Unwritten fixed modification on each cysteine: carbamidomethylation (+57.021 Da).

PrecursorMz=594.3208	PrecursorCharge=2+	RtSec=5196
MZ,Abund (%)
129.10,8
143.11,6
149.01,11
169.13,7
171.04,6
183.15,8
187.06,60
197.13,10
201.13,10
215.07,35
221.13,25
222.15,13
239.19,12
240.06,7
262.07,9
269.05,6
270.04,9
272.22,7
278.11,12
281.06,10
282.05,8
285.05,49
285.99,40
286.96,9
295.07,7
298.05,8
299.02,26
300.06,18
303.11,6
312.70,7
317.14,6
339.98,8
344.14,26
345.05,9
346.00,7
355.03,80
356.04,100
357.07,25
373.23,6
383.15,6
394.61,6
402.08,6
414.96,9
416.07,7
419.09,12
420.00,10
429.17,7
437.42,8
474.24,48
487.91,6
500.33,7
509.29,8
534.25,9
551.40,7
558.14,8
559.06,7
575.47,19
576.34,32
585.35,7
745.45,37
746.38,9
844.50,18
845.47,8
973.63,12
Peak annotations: 278.11 -> y2, 474.24 -> y4, 575.47 -> y5, 745.45 -> y7, 373.23 -> y7(2+), 844.50 -> y8, 973.63 -> y9, 215.07 -> b2, 344.14 -> b3, 500.33 -> b5, 129.10 -> y1-H2O, 197.13 -> b2-H2O, 187.06 -> a2, 746.38 -> y7 iso1, 845.47 -> y8 iso1
Candidate: DVEVGLTPVMK
Confidence: 0.99
Share of listed intensity explained: 31% | Bond coverage: 7 of 10 | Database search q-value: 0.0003 | Protein: Uncharacterized protein (LOC101262295, A0A3Q7FMU9) | Residues: 256-266 | Organism: Solanum lycopersicum

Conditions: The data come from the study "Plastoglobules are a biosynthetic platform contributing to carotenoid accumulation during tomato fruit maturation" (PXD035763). Derived from Solanum lycopersicum. Experimental condition: strain: Micro-Tom; material: fruit plastoglobules. Enzyme used for proteolysis: trypsin. The peptides were measured on Orbitrap Exploris 480. The fragment scans are low resolution (about ±0.5 m/z).